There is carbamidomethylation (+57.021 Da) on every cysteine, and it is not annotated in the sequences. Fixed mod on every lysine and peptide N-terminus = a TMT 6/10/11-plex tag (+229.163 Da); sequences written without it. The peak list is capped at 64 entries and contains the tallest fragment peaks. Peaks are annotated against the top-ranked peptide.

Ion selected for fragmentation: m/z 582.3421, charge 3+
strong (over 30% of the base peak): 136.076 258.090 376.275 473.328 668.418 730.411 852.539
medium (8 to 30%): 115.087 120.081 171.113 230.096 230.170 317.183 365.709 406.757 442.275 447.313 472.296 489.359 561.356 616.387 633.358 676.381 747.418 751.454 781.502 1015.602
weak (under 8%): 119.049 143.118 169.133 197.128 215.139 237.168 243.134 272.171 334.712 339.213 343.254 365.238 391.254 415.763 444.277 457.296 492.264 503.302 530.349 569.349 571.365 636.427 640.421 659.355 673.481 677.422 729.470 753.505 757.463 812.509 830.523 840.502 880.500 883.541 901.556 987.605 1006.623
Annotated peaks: {"376.275": "y1+ +K", "473.328": "y2+ +P", "237.168": "y2++", "633.358": "y3+ +C", "317.183": "y3++", "730.411": "y4+ +P", "365.709": "y4++", "343.254": "b1+ +L", "472.296": "b2+ +E", "569.349": "b3+ +P", "668.418": "b4+ +V", "781.502": "b5+ +L", "852.539": "b6+ +A", "1015.602": "b7+ +Y", "640.421": "a4+", "753.505": "a5+", "987.605": "a7+", "169.133": "internal PV-CO", "197.128": "internal PV", "230.096": "internal PC-CO", "258.090": "internal PC", "136.076": "immonium Y", "230.170": "cleaved tag"}
Interpretation: LEPVLAYPCPK (prob. 99%)
Elemental formula: C76[13C]8H135N15[15N]2O20S
Monoisotopic mass: 1743.9999 Da
Matched intensity: 69%
Backbone bonds with an ion: 10 of 10
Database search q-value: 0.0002

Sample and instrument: This one is from Oceanidesulfovibrio marinus. Conditions of this sample: run type: fraction series; strain: CS1; material: cells. Cleaved with trypsin. The fragmentation method was HCD, and the measurements were made on Q Exactive Plus.